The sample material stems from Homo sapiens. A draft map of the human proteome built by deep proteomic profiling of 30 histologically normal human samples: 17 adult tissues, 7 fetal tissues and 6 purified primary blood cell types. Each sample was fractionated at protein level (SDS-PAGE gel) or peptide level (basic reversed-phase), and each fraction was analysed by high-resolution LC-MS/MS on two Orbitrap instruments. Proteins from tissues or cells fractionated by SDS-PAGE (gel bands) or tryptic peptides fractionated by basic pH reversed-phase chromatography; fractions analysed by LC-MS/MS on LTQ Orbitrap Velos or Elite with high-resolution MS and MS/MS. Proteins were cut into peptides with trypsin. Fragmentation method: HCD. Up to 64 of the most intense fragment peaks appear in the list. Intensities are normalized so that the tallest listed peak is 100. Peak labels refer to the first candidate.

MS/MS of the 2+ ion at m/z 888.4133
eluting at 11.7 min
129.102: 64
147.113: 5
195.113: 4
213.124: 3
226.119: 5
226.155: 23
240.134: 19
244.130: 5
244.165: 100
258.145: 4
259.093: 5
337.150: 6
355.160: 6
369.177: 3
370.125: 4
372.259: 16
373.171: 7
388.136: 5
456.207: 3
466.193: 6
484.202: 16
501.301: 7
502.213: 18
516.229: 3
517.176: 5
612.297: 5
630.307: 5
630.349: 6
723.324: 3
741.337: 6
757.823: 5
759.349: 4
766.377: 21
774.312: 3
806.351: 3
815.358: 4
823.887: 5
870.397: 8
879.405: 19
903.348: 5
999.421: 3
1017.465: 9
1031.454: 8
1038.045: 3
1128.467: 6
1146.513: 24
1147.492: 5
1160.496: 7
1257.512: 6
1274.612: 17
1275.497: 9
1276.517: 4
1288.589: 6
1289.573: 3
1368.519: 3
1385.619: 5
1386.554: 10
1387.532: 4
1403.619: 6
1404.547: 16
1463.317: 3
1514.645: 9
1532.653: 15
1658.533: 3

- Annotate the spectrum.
  y1 +K (147.11), y2 +P (244.17), y3 +K (372.26), y4 +E (501.30), y5 +E (630.35), y8 +EEE (1017.47), y9 +E (1146.51), y10 +K (1274.61), y12(2+) +KE (766.38), y13(2+) +D (823.89), b3 +EDK (373.17), b4 +E (502.21), b5 +K (630.31), b6 +E (759.35), b12 (1532.65), b13(2+) +P (815.36), y1-H2O (129.10), y2-H2O (226.16), b3-H2O (355.16), b4-H2O (484.20), b5-H2O (612.30), b6-H2O (741.34), b8-H2O (999.42), b9-H2O (1128.47), b10-H2O (1257.51), b11-H2O (1386.55), b11-NH3 (1387.53), b12-H2O (1514.65), b12-H2O(2+) (757.82), b13-H2O(2+) (806.35), prec-H2O(2+) (879.41), int(KE-H2O) (240.13), int(DK) (244.13), int(KE) (258.15), int(EE) (259.09), int(EEE-H2O) (370.13), int(EEE) (388.14), int(EKEE) (516.23), int(EEEE) (517.18)

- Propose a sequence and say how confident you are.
  #1 EDKEKEEEEEEKPK, almost certain, 99%